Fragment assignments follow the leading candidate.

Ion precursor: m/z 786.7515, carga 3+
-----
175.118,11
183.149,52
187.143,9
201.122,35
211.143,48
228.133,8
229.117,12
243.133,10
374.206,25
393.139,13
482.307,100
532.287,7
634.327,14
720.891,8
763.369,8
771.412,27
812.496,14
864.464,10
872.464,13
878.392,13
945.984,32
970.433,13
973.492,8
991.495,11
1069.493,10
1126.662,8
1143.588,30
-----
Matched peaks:
- y(1), 175.118
- y(4), 482.307
- y(7), 812.496
- y(10), 1126.662
- y(13)(2+), 720.891
- y(14)(2+), 771.412
- y(15)(2+), 864.464
- y(16)(2+), 945.984
- int PLY, 374.206
Top candidate: GSIPLYWTQDASNLTTKPPIR 0.90
Mods: none | Error: -2.2 ppm | Bonds covered: 8 of 20 | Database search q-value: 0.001 | Protein match: Polyphosphoinositide phosphatase (FIG4, P42837) | Protein positions: 325-345 | Protein's organism: Saccharomyces cerevisiae | Residues whose order the peaks leave open: G1-L5, Q9-A11, S12-L14, T15-K17, P18-I20

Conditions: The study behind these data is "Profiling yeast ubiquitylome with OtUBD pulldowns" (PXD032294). Taxonomy: Saccharomyces cerevisiae. The sample: material: whole cell lysate, affinity pulldown eluate; medium: YPD; time: mid-exponential phase. Proteolytic enzyme: trypsin. The measurements were made on Q Exactive.